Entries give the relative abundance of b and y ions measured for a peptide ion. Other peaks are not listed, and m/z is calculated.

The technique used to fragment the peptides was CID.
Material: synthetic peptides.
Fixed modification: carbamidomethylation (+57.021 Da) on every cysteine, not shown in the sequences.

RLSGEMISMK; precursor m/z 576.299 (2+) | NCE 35
Peak: 270.192, Intensity: 18 <b2>
Peak: 272.148, Intensity: 3 <b5 2+>
Peak: 278.153, Intensity: 230 <y2>
Peak: 305.159, Intensity: 2 <y5 2+>
Peak: 337.668, Intensity: 8 <b6 2+>
Peak: 357.224, Intensity: 20 <b3>
Peak: 365.185, Intensity: 539 <y3>
Peak: 369.680, Intensity: 8 <y6 2+>
Peak: 394.210, Intensity: 31 <b7 2+>
Peak: 398.191, Intensity: 5 <y7 2+>
Peak: 414.246, Intensity: 47 <b4>
Peak: 437.726, Intensity: 200 <b8 2+>
Peak: 478.269, Intensity: 116 <y4>
Peak: 498.249, Intensity: 11 <y9 2+>
Peak: 503.246, Intensity: 22 <b9 2+>
Peak: 543.289, Intensity: 458 <b5>
Peak: 609.310, Intensity: 220 <y5>
Peak: 674.329, Intensity: 583 <b6>
Peak: 738.352, Intensity: 9 <y6>
Peak: 787.413, Intensity: 999 <b7>
Peak: 795.374, Intensity: 29 <y7>
Peak: 874.445, Intensity: 997 <b8>
Peak: 882.406, Intensity: 84 <y8>
Peak: 995.490, Intensity: 103 <y9>
Peak: 1005.486, Intensity: 947 <b9>

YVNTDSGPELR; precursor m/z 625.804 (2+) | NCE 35
Peak: 175.119, Intensity: 1 <y1>
Peak: 263.139, Intensity: 258 <b2>
Peak: 286.164, Intensity: 1 <y5 2+>
Peak: 288.203, Intensity: 87 <y2>
Peak: 329.680, Intensity: 2 <y6 2+>
Peak: 377.182, Intensity: 124 <b3>
Peak: 387.193, Intensity: 1 <y7 2+>
Peak: 417.246, Intensity: 10 <y3>
Peak: 437.717, Intensity: 5 <y8 2+>
Peak: 478.230, Intensity: 99 <b4>
Peak: 494.738, Intensity: 210 <y9 2+>
Peak: 514.298, Intensity: 183 <y4>
Peak: 544.273, Intensity: 37 <y10 2+>
Peak: 571.320, Intensity: 289 <y5>
Peak: 593.257, Intensity: 350 <b5>
Peak: 658.352, Intensity: 600 <y6>
Peak: 680.289, Intensity: 93 <b6>
Peak: 737.310, Intensity: 48 <b7>
Peak: 773.379, Intensity: 382 <y7>
Peak: 834.363, Intensity: 4 <b8>
Peak: 874.427, Intensity: 280 <y8>
Peak: 963.405, Intensity: 49 <b9>
Peak: 988.469, Intensity: 999 <y9>
Peak: 1076.490, Intensity: 43 <b10>
Peak: 1087.538, Intensity: 13 <y10>

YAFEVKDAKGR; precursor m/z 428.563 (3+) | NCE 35
Peak: 175.119, Intensity: 46 <y1>
Peak: 180.621, Intensity: 26 <y3 2+>
Peak: 216.140, Intensity: 446 <y4 2+>
Peak: 232.140, Intensity: 111 <y2>
Peak: 235.108, Intensity: 161 <b2>
Peak: 273.653, Intensity: 15 <y5 2+>
Peak: 337.701, Intensity: 35 <y6 2+>
Peak: 360.235, Intensity: 51 <y3>
Peak: 369.695, Intensity: 49 <b6 2+>
Peak: 382.176, Intensity: 19 <b3>
Peak: 387.235, Intensity: 160 <y7 2+>
Peak: 431.272, Intensity: 6 <y4>
Peak: 451.756, Intensity: 68 <y8 2+>
Peak: 462.727, Intensity: 20 <b8 2+>
Peak: 511.219, Intensity: 22 <b4>
Peak: 525.291, Intensity: 999 <y9 2+>
Peak: 546.299, Intensity: 27 <y5>
Peak: 555.285, Intensity: 17 <b10 2+>
Peak: 560.809, Intensity: 290 <y10 2+>
Peak: 610.287, Intensity: 13 <b5>
Peak: 674.394, Intensity: 10 <y6>
Peak: 738.382, Intensity: 9 <b6>
Peak: 853.409, Intensity: 152 <b7>

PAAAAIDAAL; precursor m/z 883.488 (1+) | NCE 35
Peak: 240.134, Intensity: 1 <b3>
Peak: 274.176, Intensity: 1 <y3>
Peak: 311.171, Intensity: 76 <b4>
Peak: 382.208, Intensity: 250 <b5>
Peak: 389.203, Intensity: 2 <y4>
Peak: 495.293, Intensity: 292 <b6>
Peak: 502.287, Intensity: 10 <y5>
Peak: 573.324, Intensity: 16 <y6>
Peak: 610.320, Intensity: 427 <b7>
Peak: 644.361, Intensity: 19 <y7>
Peak: 681.357, Intensity: 467 <b8>
Peak: 715.398, Intensity: 19 <y8>
Peak: 752.394, Intensity: 999 <b9>
Peak: 786.436, Intensity: 1 <y9>

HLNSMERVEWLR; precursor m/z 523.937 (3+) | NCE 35
Peak: 175.119, Intensity: 24 <y1>
Peak: 183.100, Intensity: 1 <b3 2+>
Peak: 226.616, Intensity: 2 <b4 2+>
Peak: 237.645, Intensity: 1 <y3 2+>
Peak: 251.150, Intensity: 150 <b2>
Peak: 288.203, Intensity: 6 <y2>
Peak: 292.136, Intensity: 1 <b5 2+>
Peak: 302.166, Intensity: 1 <y4 2+>
Peak: 356.658, Intensity: 2 <b6 2+>
Peak: 365.193, Intensity: 4 <b3>
Peak: 429.751, Intensity: 75 <y6 2+>
Peak: 434.708, Intensity: 31 <b7 2+>
Peak: 452.225, Intensity: 11 <b4>
Peak: 474.282, Intensity: 55 <y3>
Peak: 484.243, Intensity: 5 <b8 2+>
Peak: 494.272, Intensity: 6 <y7 2+>
Peak: 548.764, Intensity: 42 <b9 2+>
Peak: 559.792, Intensity: 11 <y8 2+>
Peak: 583.266, Intensity: 6 <b5>
Peak: 603.308, Intensity: 119 <y9 2+>
Peak: 603.325, Intensity: 119 <y4>
Peak: 641.803, Intensity: 51 <b10 2+>
Peak: 660.330, Intensity: 999 <y10 2+>
Peak: 698.346, Intensity: 46 <b11 2+>
Peak: 702.393, Intensity: 28 <y5>
Peak: 712.308, Intensity: 20 <b6>
Peak: 716.872, Intensity: 679 <y11 2+>
Peak: 858.494, Intensity: 2 <y6>
Peak: 868.409, Intensity: 1 <b7>
Peak: 967.478, Intensity: 1 <b8>
Peak: 987.537, Intensity: 1 <y7>
Peak: 1096.520, Intensity: 1 <b9>
Peak: 1118.578, Intensity: 1 <y8>
Peak: 1282.600, Intensity: 2 <b10>

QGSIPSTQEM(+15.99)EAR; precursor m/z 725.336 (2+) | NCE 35
Peak: 246.156, Intensity: 16 <y2>
Peak: 273.119, Intensity: 28 <b3>
Peak: 375.199, Intensity: 12 <y3>
Peak: 386.203, Intensity: 78 <b4>
Peak: 390.171, Intensity: 1 <y6 2+>
Peak: 440.695, Intensity: 1 <y7 2+>
Peak: 483.256, Intensity: 2 <b5>
Peak: 484.211, Intensity: 1 <y8 2+>
Peak: 522.234, Intensity: 26 <y4>
Peak: 532.737, Intensity: 689 <y9 2+>
Peak: 570.288, Intensity: 4 <b6>
Peak: 589.280, Intensity: 47 <y10 2+>
Peak: 632.796, Intensity: 12 <y11 2+>
Peak: 651.277, Intensity: 47 <y5>
Peak: 661.306, Intensity: 7 <y12 2+>
Peak: 671.336, Intensity: 5 <b7>
Peak: 779.335, Intensity: 43 <y6>
Peak: 799.394, Intensity: 4 <b8>
Peak: 880.383, Intensity: 51 <y7>
Peak: 928.437, Intensity: 4 <b9>
Peak: 967.415, Intensity: 41 <y8>
Peak: 1064.468, Intensity: 999 <y9>
Peak: 1075.472, Intensity: 2 <b10>
Peak: 1177.552, Intensity: 23 <y10>
Peak: 1204.515, Intensity: 12 <b11>
Peak: 1264.584, Intensity: 10 <y11>
Peak: 1275.552, Intensity: 5 <b12>
Peak: 1321.605, Intensity: 1 <y12>

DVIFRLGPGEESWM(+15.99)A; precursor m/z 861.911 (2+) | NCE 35
Peak: 328.187, Intensity: 42 <b3>
Peak: 401.235, Intensity: 1 <b7 2+>
Peak: 423.170, Intensity: 85 <y3>
Peak: 475.255, Intensity: 24 <b4>
Peak: 478.272, Intensity: 2 <b9 2+>
Peak: 510.202, Intensity: 86 <y4>
Peak: 542.793, Intensity: 2 <b10 2+>
Peak: 607.314, Intensity: 4 <b11 2+>
Peak: 624.788, Intensity: 11 <y11 2+>
Peak: 631.356, Intensity: 289 <b5>
Peak: 639.244, Intensity: 128 <y5>
Peak: 650.830, Intensity: 6 <b12 2+>
Peak: 698.322, Intensity: 358 <y12 2+>
Peak: 743.870, Intensity: 91 <b13 2+>
Peak: 744.440, Intensity: 690 <b6>
Peak: 754.864, Intensity: 275 <y13 2+>
Peak: 768.287, Intensity: 60 <y6>
Peak: 801.462, Intensity: 790 <b7>
Peak: 804.398, Intensity: 30 <y14 2+>
Peak: 817.388, Intensity: 999 <b14 2+>
Peak: 825.308, Intensity: 26 <y7>
Peak: 898.515, Intensity: 23 <b8>
Peak: 922.361, Intensity: 720 <y8>
Peak: 955.536, Intensity: 77 <b9>
Peak: 979.383, Intensity: 570 <y9>
Peak: 1084.579, Intensity: 344 <b10>
Peak: 1092.467, Intensity: 268 <y10>
Peak: 1213.621, Intensity: 341 <b11>
Peak: 1248.568, Intensity: 161 <y11>
Peak: 1300.653, Intensity: 172 <b12>
Peak: 1395.636, Intensity: 98 <y12>
Peak: 1486.733, Intensity: 272 <b13>
Peak: 1508.720, Intensity: 9 <y13>
Peak: 1633.768, Intensity: 1 <b14>

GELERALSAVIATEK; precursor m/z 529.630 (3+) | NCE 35
Peak: 187.071, Intensity: 72 <b2>
Peak: 189.105, Intensity: 1 <y3 2+>
Peak: 276.155, Intensity: 21 <y2>
Peak: 281.166, Intensity: 57 <y5 2+>
Peak: 293.153, Intensity: 9 <b5 2+>
Peak: 300.155, Intensity: 23 <b3>
Peak: 328.672, Intensity: 26 <b6 2+>
Peak: 330.700, Intensity: 89 <y6 2+>
Peak: 366.219, Intensity: 62 <y7 2+>
Peak: 377.203, Intensity: 309 <y3>
Peak: 385.214, Intensity: 391 <b7 2+>
Peak: 409.735, Intensity: 135 <y8 2+>
Peak: 428.730, Intensity: 211 <b8 2+>
Peak: 429.198, Intensity: 211 <b4>
Peak: 448.240, Intensity: 421 <y4>
Peak: 464.248, Intensity: 491 <b9 2+>
Peak: 466.277, Intensity: 27 <y9 2+>
Peak: 513.783, Intensity: 999 <b10 2+>
Peak: 561.324, Intensity: 951 <y5>
Peak: 570.325, Intensity: 444 <b11 2+>
Peak: 579.846, Intensity: 34 <y11 2+>
Peak: 585.299, Intensity: 44 <b5>
Peak: 605.843, Intensity: 422 <b12 2+>
Peak: 644.367, Intensity: 204 <y12 2+>
Peak: 656.336, Intensity: 125 <b6>
Peak: 656.367, Intensity: 125 <b13 2+>
Peak: 660.393, Intensity: 446 <y6>
Peak: 700.909, Intensity: 685 <y13 2+>
Peak: 720.888, Intensity: 24 <b14 2+>
Peak: 731.430, Intensity: 187 <y7>
Peak: 765.430, Intensity: 6 <y14 2+>
Peak: 769.420, Intensity: 158 <b7>
Peak: 818.462, Intensity: 438 <y8>
Peak: 856.452, Intensity: 57 <b8>
Peak: 927.489, Intensity: 137 <b9>
Peak: 931.546, Intensity: 5 <y9>
Peak: 1002.583, Intensity: 1 <y10>
Peak: 1026.558, Intensity: 94 <b10>
Peak: 1139.642, Intensity: 1 <b11>
Peak: 1210.679, Intensity: 1 <b12>
Peak: 1287.727, Intensity: 1 <y12>

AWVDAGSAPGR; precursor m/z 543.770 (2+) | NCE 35
Peak: 175.119, Intensity: 46 <y1>
Peak: 232.140, Intensity: 23 <y2>
Peak: 244.135, Intensity: 12 <y5 2+>
Peak: 258.124, Intensity: 757 <b2>
Peak: 308.164, Intensity: 3 <y7 2+>
Peak: 329.193, Intensity: 999 <y3>
Peak: 357.192, Intensity: 356 <b3>
Peak: 400.230, Intensity: 545 <y4>
Peak: 415.212, Intensity: 94 <y9 2+>
Peak: 472.219, Intensity: 178 <b4>
Peak: 487.262, Intensity: 291 <y5>
Peak: 508.251, Intensity: 51 <y10 2+>
Peak: 600.278, Intensity: 170 <b6>
Peak: 615.321, Intensity: 262 <y7>
Peak: 687.310, Intensity: 304 <b7>
Peak: 730.348, Intensity: 798 <y8>
Peak: 758.347, Intensity: 514 <b8>
Peak: 829.416, Intensity: 811 <y9>
Peak: 855.400, Intensity: 11 <b9>
Peak: 912.421, Intensity: 19 <b10>
Peak: 1015.496, Intensity: 1 <y10>

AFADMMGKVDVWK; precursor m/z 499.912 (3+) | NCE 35
Peak: 147.113, Intensity: 1 <y1>
Peak: 167.100, Intensity: 1 <y2 2+>
Peak: 216.634, Intensity: 1 <y3 2+>
Peak: 219.113, Intensity: 131 <b2>
Peak: 274.147, Intensity: 2 <y4 2+>
Peak: 290.150, Intensity: 12 <b3>
Peak: 323.682, Intensity: 1 <y5 2+>
Peak: 333.192, Intensity: 3 <y2>
Peak: 387.729, Intensity: 6 <y6 2+>
Peak: 405.177, Intensity: 10 <b4>
Peak: 416.240, Intensity: 15 <y7 2+>
Peak: 426.691, Intensity: 6 <b8 2+>
Peak: 432.261, Intensity: 13 <y3>
Peak: 476.225, Intensity: 61 <b9 2+>
Peak: 481.760, Intensity: 86 <y8 2+>
Peak: 533.738, Intensity: 4 <b10 2+>
Peak: 536.217, Intensity: 6 <b5>
Peak: 547.280, Intensity: 53 <y9 2+>
Peak: 547.287, Intensity: 53 <y4>
Peak: 583.273, Intensity: 3 <b11 2+>
Peak: 604.794, Intensity: 127 <y10 2+>
Peak: 640.312, Intensity: 999 <y11 2+>
Peak: 646.356, Intensity: 8 <y5>
Peak: 667.258, Intensity: 6 <b6>
Peak: 676.312, Intensity: 12 <b12 2+>
Peak: 713.846, Intensity: 116 <y12 2+>
Peak: 724.279, Intensity: 2 <b7>
Peak: 774.451, Intensity: 1 <y6>
Peak: 831.472, Intensity: 3 <y7>
Peak: 852.374, Intensity: 6 <b8>
Peak: 951.443, Intensity: 1 <b9>
Peak: 962.513, Intensity: 1 <y8>
Peak: 1066.470, Intensity: 1 <b10>
Peak: 1093.553, Intensity: 1 <y9>
Peak: 1165.538, Intensity: 1 <b11>

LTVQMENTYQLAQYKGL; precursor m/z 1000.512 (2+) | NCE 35
Peak: 314.207, Intensity: 17 <b3>
Peak: 317.218, Intensity: 165 <y3>
Peak: 442.266, Intensity: 114 <b4>
Peak: 480.282, Intensity: 617 <y4>
Peak: 542.295, Intensity: 40 <y9 2+>
Peak: 573.307, Intensity: 128 <b5>
Peak: 608.340, Intensity: 757 <y5>
Peak: 679.377, Intensity: 999 <y6>
Peak: 702.349, Intensity: 171 <b6>
Peak: 714.362, Intensity: 37 <y12 2+>
Peak: 779.882, Intensity: 81 <y13 2+>
Peak: 792.461, Intensity: 731 <y7>
Peak: 816.392, Intensity: 244 <b7>
Peak: 843.911, Intensity: 347 <y14 2+>
Peak: 893.446, Intensity: 501 <y15 2+>
Peak: 906.453, Intensity: 63 <b15 2+>
Peak: 917.440, Intensity: 221 <b8>
Peak: 920.520, Intensity: 617 <y8>
Peak: 934.964, Intensity: 575 <b16 2+>
Peak: 943.969, Intensity: 103 <y16 2+>
Peak: 1080.503, Intensity: 295 <b9>
Peak: 1083.583, Intensity: 352 <y9>
Peak: 1184.631, Intensity: 249 <y10>
Peak: 1208.562, Intensity: 399 <b10>
Peak: 1298.674, Intensity: 432 <y11>
Peak: 1321.646, Intensity: 433 <b11>
Peak: 1392.683, Intensity: 487 <b12>
Peak: 1427.717, Intensity: 435 <y12>
Peak: 1520.741, Intensity: 543 <b13>
Peak: 1558.757, Intensity: 286 <y13>
Peak: 1683.805, Intensity: 297 <b14>
Peak: 1686.816, Intensity: 66 <y14>
Peak: 1785.884, Intensity: 2 <y15>

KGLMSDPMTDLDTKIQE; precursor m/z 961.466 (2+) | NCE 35
Peak: 276.119, Intensity: 29 <y2>
Peak: 299.208, Intensity: 10 <b3>
Peak: 389.203, Intensity: 52 <y3>
Peak: 430.248, Intensity: 66 <b4>
Peak: 481.228, Intensity: 14 <b9 2+>
Peak: 481.245, Intensity: 14 <y8 2+>
Peak: 517.280, Intensity: 112 <b5>
Peak: 517.298, Intensity: 112 <y4>
Peak: 595.283, Intensity: 24 <b11 2+>
Peak: 597.290, Intensity: 34 <y10 2+>
Peak: 618.346, Intensity: 373 <y5>
Peak: 632.307, Intensity: 999 <b6>
Peak: 703.321, Intensity: 60 <b13 2+>
Peak: 703.329, Intensity: 60 <y12 2+>
Peak: 729.360, Intensity: 36 <b7>
Peak: 733.373, Intensity: 121 <y6>
Peak: 767.368, Intensity: 73 <b14 2+>
Peak: 812.366, Intensity: 51 <y14 2+>
Peak: 823.910, Intensity: 818 <b15 2+>
Peak: 846.457, Intensity: 280 <y7>
Peak: 860.400, Intensity: 144 <b8>
Peak: 887.939, Intensity: 814 <b16 2+>
Peak: 897.418, Intensity: 183 <y16 2+>